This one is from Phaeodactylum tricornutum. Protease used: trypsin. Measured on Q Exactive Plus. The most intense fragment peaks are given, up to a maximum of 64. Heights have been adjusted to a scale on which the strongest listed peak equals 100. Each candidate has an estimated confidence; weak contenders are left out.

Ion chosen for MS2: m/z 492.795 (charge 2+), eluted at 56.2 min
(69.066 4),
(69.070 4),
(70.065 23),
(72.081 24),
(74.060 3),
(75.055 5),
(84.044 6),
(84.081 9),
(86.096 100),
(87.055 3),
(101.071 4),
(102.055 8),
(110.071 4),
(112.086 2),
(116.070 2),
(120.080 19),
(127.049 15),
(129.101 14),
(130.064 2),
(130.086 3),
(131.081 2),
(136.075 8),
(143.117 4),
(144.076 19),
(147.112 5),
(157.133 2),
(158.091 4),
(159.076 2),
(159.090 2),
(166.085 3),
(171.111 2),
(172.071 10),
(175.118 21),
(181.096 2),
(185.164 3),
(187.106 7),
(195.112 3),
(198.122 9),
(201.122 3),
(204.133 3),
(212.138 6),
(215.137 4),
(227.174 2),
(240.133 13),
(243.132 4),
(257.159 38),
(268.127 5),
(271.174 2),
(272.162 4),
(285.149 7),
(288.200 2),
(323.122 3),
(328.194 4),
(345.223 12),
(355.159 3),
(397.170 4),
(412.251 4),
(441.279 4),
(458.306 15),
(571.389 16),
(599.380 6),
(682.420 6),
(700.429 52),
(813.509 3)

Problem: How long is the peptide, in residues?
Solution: The peptide is 9 residues long.

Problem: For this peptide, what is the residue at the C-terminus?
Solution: Arginine, R.

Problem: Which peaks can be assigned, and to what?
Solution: immonium E-H2O (84.044), immonium L/I (86.096), immonium N (87.055), immonium E (102.055), immonium R-NH3 (112.086), internal IG-CO (143.117), a2+ (144.076), y1-NH3+ (158.091), internal IG (171.111), b2+ (172.071), y1+ (175.118), internal LE-CO (215.137), internal II (227.174), internal LE (243.132), a3+ (257.159), b3-NH3+ (268.127), y2-NH3+ (271.174), y2+ (288.200), y3-NH3+ (328.194), y3+ (345.223), b4-NH3+ (397.170), y4-NH3+ (441.279), y4+ (458.306), y5+ (571.389), y6-H2O+ (682.420), y6+ (700.429), y7+ (813.509)

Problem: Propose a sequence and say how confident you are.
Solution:
1. GNLEIIGIR - almost certain, 99%

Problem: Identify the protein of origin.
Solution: TPPC8 first Ig-like domain-containing protein (PTTT1_LOCUS30592, A0A8J9SA05), residues 1222 to 1230.

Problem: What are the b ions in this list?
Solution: b2.